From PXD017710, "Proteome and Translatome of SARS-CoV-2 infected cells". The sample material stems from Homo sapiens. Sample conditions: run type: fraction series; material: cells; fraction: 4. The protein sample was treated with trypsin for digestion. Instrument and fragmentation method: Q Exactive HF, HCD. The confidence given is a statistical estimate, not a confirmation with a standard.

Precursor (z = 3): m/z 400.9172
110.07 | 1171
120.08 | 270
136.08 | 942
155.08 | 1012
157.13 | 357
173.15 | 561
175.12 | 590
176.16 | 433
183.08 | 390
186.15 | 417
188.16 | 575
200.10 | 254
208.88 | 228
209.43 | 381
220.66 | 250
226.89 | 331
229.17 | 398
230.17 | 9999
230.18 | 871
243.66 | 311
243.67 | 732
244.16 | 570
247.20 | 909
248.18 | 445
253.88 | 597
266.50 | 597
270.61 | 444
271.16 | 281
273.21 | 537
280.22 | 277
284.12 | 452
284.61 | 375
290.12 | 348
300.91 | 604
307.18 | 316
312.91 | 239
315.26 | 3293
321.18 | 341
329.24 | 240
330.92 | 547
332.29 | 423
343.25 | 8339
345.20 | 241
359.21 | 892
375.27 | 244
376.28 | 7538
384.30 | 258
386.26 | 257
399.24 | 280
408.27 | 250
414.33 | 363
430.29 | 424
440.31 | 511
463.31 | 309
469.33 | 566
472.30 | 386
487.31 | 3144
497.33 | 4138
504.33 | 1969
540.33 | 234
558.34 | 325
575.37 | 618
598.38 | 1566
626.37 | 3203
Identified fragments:
* 155.08 = PG internal
* 200.10 = AQ internal
* 230.17 = intact tag
* 244.16 = y2-NH3++
* 284.12 = PGE internal
* 315.26 = a1
* 343.25 = b1
* 376.28 = y1
* 440.31 = b2
* 469.33 = a3
* 487.31 = y2-NH3
* 497.33 = b3
* 504.33 = y2
* 558.34 = y3-NH3
* 575.37 = y3
* 598.38 = a4
* 626.37 = b4
Top candidate: [+229.1629]-LPGEAQK[+229.1629] [almost certain, 99%]
Formula: C48[13C]8H95N11[15N]2O15 | Calculated mass: 1199.7280 Da | Mass error: +1.5 ppm | Bonds covered: 6 of 6 | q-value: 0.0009